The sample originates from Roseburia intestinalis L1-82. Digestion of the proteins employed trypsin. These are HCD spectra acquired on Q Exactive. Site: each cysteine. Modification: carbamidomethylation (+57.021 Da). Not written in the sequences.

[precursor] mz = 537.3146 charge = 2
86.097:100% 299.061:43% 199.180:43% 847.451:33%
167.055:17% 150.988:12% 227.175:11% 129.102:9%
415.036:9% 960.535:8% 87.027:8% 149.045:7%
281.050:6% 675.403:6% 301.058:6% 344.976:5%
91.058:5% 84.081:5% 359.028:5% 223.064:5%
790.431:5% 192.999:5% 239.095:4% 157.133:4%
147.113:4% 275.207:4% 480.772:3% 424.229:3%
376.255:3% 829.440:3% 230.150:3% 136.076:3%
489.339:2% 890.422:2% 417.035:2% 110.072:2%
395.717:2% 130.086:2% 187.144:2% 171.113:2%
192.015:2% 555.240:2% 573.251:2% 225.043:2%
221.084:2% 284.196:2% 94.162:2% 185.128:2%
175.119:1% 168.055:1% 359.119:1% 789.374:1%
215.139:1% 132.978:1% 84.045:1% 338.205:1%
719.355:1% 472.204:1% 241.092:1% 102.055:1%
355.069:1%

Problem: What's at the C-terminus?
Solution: The residue is lysine (K).

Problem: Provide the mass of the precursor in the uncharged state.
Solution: Multiplying (m/z − 1.00728) by 2 gives a neutral mass of 1072.615 Da.

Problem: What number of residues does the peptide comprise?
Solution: A total of 10 residues.

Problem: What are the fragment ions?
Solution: y1 = 147.113, y2 = 275.207, y3 = 376.255, y4 = 489.339, y6 = 675.403, y6(2+) = 338.205, y7 = 790.431, y7(2+) = 395.717, y8 = 847.451, y8(2+) = 424.229, y9 = 960.535, y9(2+) = 480.772, b2 = 227.175, b3 = 284.196, y1-18 = 129.102, y1-17 = 130.086, y8-18 = 829.440, a2 = 199.180, internal LG = 171.113, internal LT-28 = 187.144, internal LT = 215.139, internal TK = 230.150, internal GN[+0.9840]GE = 359.119, E-18 immonium = 84.045, K-17 immonium = 84.081, L/I immonium = 86.097, E immonium = 102.055

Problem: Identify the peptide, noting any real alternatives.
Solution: ILGN[+0.9840]GELTKK (confidence 99%)

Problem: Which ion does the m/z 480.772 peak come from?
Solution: Ion: y9(2+). m/z: 480.772. Corresponds to the last 9 residues (LGNGELTKK), charge 2+.

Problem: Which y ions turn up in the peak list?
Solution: y1, y2, y3, y4, y6, y7, y8 and y9.

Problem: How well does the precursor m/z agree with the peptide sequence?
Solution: The m/z calculates to 537.3137, so the error is +1.7 ppm.